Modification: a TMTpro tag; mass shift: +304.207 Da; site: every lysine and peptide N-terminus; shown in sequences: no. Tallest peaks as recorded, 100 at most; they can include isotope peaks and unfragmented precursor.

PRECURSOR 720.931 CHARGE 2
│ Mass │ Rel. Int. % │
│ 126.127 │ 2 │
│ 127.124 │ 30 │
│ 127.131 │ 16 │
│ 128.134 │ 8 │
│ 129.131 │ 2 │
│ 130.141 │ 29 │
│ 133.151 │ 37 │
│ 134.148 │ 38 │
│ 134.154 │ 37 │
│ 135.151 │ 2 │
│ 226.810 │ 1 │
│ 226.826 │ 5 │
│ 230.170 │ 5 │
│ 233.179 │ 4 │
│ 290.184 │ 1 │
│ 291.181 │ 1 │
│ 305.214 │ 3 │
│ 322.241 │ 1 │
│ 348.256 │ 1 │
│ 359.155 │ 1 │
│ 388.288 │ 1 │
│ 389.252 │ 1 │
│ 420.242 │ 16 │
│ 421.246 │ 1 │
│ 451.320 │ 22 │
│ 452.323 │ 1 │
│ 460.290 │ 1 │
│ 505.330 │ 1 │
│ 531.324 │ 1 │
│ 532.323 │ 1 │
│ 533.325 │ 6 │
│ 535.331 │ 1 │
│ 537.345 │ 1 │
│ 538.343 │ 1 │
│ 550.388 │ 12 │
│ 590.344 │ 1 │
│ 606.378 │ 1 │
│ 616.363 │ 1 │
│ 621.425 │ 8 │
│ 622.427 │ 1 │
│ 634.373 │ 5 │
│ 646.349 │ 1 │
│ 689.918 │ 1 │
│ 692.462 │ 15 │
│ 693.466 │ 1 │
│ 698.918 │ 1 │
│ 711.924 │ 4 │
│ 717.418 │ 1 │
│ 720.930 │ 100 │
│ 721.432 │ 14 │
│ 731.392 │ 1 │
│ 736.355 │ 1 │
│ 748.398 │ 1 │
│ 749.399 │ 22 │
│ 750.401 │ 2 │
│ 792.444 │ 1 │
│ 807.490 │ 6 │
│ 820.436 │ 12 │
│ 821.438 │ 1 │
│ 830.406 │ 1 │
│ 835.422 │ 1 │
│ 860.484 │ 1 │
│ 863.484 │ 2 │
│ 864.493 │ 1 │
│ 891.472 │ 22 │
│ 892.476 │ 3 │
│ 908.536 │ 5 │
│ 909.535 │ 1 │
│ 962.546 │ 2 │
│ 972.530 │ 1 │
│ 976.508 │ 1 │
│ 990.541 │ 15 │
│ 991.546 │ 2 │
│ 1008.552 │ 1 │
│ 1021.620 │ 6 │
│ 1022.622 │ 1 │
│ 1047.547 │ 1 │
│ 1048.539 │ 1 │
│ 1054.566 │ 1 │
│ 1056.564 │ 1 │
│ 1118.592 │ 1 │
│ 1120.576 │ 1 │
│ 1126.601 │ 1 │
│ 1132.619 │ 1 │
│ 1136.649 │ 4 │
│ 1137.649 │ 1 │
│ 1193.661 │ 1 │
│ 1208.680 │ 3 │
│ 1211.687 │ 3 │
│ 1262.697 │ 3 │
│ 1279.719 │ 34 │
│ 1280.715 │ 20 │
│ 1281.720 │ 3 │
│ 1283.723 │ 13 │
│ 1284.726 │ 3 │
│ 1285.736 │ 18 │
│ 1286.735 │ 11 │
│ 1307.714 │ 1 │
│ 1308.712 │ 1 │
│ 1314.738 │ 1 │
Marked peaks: reporter ion (126.127); reporter ion (127.124); reporter ion (127.131); reporter ion (128.134); reporter ion (129.131); reporter ion (130.141); reporter ion (133.151); reporter ion (134.148); reporter ion (134.154); reporter ion (135.151); tag ion (305.214); int(TDAA) (359.155); b1 (420.242); b1 M+1 (421.246); y1 (451.320); y1 M+1 (452.323); a2 (505.330); b2 (533.325); y2 (550.388); a3 (606.378); b3-H2O (616.363); y3 (621.425); y3 M+1 (622.427); b3 (634.373); y4 (692.462); y4 M+1 (693.466); prec-H2O(2+) (711.924); prec(2+) (720.930); prec(2+) M+1 (721.432); b4-H2O (731.392); b4 (749.399); b4 M+1 (750.401); a5 (792.444); y5 (807.490); b5 (820.436); b5 M+1 (821.438); a6 (863.484); a6 M+1 (864.493); b6 (891.472); b6 M+1 (892.476); y6 (908.536); y6 M+1 (909.535); a7 (962.546); b7-H2O (972.530); b7 (990.541); b7 M+1 (991.546); y7 (1021.620); y7 M+1 (1022.622)
Putative peptide: DLTDAAVK, near certain, 99%
Monoisotopic mass: 1439.8481 Da; Share of listed intensity explained: 77%; Cleavages seen: 7 of 7; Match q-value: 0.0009; Precursor neutral mass: 1439.847 Da

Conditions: Digestion protease: trypsin. Analysis was carried out on Orbitrap Fusion Lumos.